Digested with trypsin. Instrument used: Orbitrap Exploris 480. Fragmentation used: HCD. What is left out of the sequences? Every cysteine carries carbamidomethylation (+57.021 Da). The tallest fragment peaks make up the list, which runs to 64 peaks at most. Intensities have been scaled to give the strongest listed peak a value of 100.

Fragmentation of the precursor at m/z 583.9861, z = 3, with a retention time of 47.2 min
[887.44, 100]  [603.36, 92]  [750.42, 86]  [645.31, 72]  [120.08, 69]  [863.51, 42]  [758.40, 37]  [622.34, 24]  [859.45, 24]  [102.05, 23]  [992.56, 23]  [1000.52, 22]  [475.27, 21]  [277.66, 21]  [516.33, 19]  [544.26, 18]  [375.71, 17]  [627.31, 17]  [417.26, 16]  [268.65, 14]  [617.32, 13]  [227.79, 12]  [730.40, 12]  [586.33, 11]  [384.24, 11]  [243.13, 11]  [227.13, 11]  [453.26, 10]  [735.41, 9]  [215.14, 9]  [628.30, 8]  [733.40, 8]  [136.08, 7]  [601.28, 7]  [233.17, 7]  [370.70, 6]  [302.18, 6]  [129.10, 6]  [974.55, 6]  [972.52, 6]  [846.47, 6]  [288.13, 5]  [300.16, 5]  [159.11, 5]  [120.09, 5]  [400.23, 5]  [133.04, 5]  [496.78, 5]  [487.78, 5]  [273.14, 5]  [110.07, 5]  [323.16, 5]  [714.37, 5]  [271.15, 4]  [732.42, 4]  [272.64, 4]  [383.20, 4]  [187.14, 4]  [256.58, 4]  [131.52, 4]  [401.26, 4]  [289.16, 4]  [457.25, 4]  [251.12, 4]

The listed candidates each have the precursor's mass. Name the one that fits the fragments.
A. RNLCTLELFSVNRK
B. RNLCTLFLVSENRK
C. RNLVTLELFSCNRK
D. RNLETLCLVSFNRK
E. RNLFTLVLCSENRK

Answer A: RNLCTLELFSVNRK. Matches among the b and y ions: 18 for A, 10 for B, 3 for C, 8 for D and 3 for E.

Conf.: secure, 99%
Explained peaks:
  417.26 y3
  516.33 y4
  603.36 y5
  302.18 y5++
  750.42 y6
  375.71 y6++
  863.51 y7
  992.56 y8
  496.78 y8++
  271.15 b2
  384.24 b3
  544.26 b4
  272.64 b4++
  645.31 b5
  323.16 b5++
  758.40 b6
  887.44 b7
  1000.52 b8
  129.10 y1-H2O
  400.23 y3-NH3
  586.33 y5-NH3
  732.42 y6-H2O
  733.40 y6-NH3
  846.47 y7-NH3
  974.55 y8-H2O
  487.78 y8-H2O++
  627.31 b5-H2O
  370.70 b6-H2O++
  617.32 a5
  730.40 a6
  859.45 a7
  972.52 a8
  187.14 internal TL-CO
  215.14 internal TL
  243.13 internal LE
  457.25 internal SVNR
  102.05 imm E
  120.08 imm F
  133.04 imm C(cam)